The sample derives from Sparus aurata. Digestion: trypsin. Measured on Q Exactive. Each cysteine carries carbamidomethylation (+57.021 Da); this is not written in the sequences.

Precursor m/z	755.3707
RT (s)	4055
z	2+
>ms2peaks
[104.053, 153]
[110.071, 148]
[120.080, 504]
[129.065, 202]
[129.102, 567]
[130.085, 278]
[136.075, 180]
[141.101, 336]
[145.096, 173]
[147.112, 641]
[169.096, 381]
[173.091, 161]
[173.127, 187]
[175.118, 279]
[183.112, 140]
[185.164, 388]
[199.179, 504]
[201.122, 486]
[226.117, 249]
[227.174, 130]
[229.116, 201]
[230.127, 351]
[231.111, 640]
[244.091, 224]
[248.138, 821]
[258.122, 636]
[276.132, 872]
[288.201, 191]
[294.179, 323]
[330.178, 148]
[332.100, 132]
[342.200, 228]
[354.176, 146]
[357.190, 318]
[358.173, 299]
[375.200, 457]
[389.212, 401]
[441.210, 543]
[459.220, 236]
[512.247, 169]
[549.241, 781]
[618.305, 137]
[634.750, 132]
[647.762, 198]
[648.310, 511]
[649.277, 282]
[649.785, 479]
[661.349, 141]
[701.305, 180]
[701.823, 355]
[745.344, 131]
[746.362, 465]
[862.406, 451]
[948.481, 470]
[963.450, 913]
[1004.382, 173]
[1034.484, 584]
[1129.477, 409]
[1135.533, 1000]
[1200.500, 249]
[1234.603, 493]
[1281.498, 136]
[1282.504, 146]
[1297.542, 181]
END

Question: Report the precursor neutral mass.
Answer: Neutral mass = 2 × (m/z − 1.00728) = 1508.727 Da.

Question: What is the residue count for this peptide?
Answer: 14 residues.

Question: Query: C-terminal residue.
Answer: Lysine, i.e. K.

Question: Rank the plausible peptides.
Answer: QFVTATDVVCGNAK
Confidence: very high, 99%

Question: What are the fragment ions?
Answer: 120.080 [imm. F], 129.102 [y_1-H2O], 130.085 [y_1-NH3], 145.096 [int TA-CO], 147.112 [y_1], 173.091 [int TA], 201.122 [y_2-NH3], 248.138 [a_2], 258.122 [b_2-H2O], 276.132 [b_2], 332.100 [int CGN], 357.190 [b_3-H2O], 358.173 [b_3-NH3], 375.200 [b_3], 389.212 [y_4], 459.220 [b_4-NH3], 549.241 [y_5], 648.310 [y_6], 745.344 [b_7-H2O], 746.362 [parent-H2O^2+], 862.406 [y_8], 963.450 [y_9], 1034.484 [y_10], 1135.533 [y_11], 1234.603 [y_12]

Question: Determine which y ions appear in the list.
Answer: y1, y4, y5, y6, y8, y9, y10, y11 and y12.

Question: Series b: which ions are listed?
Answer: b2 and b3.